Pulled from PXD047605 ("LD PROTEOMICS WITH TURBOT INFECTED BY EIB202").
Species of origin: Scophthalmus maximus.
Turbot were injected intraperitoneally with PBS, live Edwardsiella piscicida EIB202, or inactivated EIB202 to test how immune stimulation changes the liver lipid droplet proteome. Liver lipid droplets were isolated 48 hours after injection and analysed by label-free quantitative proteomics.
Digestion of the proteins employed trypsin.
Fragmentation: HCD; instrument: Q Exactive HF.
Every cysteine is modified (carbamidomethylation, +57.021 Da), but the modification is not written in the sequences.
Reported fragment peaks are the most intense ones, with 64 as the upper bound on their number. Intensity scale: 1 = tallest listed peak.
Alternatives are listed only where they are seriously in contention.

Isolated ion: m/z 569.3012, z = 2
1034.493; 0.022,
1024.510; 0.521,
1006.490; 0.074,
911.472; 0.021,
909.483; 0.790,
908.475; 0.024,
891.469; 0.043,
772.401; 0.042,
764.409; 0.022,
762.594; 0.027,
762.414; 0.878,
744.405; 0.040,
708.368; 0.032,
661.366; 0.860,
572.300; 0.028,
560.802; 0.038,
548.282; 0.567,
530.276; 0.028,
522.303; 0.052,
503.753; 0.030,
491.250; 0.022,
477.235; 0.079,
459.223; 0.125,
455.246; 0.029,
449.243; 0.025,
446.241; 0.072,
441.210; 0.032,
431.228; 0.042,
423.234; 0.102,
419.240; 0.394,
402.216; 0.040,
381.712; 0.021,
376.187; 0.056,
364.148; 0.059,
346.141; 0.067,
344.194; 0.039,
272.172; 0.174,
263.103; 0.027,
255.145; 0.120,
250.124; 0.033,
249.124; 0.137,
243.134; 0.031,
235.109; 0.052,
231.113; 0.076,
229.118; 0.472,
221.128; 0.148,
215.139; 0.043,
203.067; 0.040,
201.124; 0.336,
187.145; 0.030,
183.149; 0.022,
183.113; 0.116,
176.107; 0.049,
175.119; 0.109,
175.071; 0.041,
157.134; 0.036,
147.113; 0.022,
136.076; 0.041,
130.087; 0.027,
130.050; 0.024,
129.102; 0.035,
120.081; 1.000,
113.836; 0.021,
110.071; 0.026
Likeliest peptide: LDFTLEFPR (prob. 0.99)
Modified residues: none
Formula: C54H80N12O15
Calculated mass: 1136.5866 Da
Precursor error: +1.1 ppm
Explained intensity: 88%
Bonds covered: 8 of 8
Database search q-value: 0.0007
Identified fragments:
120.081 → imm F
175.119 → y1
187.145 → int TL-CO
201.124 → a2
215.139 → int TL
221.128 → int FT-CO
229.118 → b2
231.113 → int FT-H2O
235.109 → int DF-CO
243.134 → int LE
249.124 → int FT
255.145 → y2-NH3
263.103 → int DF
272.172 → y2
346.141 → int DFT-H2O
364.148 → int DFT
376.187 → b3
381.712 → y6(2+)
402.216 → y3-NH3
419.240 → y3
446.241 → y7-H2O(2+)
449.243 → a4
455.246 → y7(2+)
459.223 → b4-H2O
477.235 → b4
491.250 → int FTLE
503.753 → y8-H2O(2+)
530.276 → y4-H2O
548.282 → y4
661.366 → y5
744.405 → y6-H2O
762.414 → y6
891.469 → y7-H2O
909.483 → y7
1006.490 → y8-H2O
1024.510 → y8